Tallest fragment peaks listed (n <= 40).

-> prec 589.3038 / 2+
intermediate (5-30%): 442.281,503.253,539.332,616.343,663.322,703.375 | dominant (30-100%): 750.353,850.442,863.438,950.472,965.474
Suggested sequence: NLSISTSNWR 0.99
Formula: C50H80N16O17; Error: +3.7 ppm; Cleavages seen: 4 of 9; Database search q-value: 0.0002; Measured neutral mass: 1176.593 Da; Order not shown by the fragments: N1-L2, T6-R10
Identified fragments:
* 663.32 = y5
* 750.35 = y6
* 863.44 = y7
* 950.47 = y8

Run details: The sample material stems from Arabidopsis thaliana. Experimental condition: material: rosette leaf, StrepTactin affinity eluate. The protease here was trypsin. MS instrument: Q Exactive.